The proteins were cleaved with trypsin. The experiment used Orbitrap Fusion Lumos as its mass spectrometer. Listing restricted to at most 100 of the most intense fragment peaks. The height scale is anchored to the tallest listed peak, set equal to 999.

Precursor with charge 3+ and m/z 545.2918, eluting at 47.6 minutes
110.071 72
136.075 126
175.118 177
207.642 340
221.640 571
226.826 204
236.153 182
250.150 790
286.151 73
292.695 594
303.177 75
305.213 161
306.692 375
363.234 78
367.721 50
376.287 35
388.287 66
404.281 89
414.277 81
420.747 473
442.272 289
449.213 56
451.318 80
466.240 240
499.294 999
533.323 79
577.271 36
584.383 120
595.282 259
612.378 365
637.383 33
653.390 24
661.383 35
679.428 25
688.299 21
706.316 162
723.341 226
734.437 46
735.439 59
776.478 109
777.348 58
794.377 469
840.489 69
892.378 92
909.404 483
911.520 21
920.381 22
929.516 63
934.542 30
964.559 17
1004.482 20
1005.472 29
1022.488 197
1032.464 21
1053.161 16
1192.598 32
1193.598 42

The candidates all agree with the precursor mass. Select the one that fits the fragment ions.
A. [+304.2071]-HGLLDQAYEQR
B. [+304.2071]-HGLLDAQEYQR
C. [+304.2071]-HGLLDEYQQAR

B, namely [+304.2071]-HGLLDAQEYQR. b and y ions with a match: 16 for A, 19 for B and 14 for C.

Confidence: very strong, 99%
Explained peaks:
110.071,H immonium
136.075,Y immonium
175.118,y1+
221.640,b1++
250.150,b2++
286.151,y2-NH3+
303.177,y2+
305.213,whole tag
306.692,b3++
363.234,b4++
414.277,a1+
420.747,b5++
442.272,b1+
449.213,y3-NH3+
466.240,y3+
499.294,b2+
577.271,y4-H2O+
584.383,a3+
595.282,y4+
612.378,b3+
706.316,y5-NH3+
723.341,y5+
777.348,y6-NH3+
794.377,y6+
840.489,b5+
892.378,y7-NH3+
909.404,y7+
911.520,b6+
1004.482,y8-H2O+
1022.488,y8+
1192.598,y10+
1193.598,y10+ iso1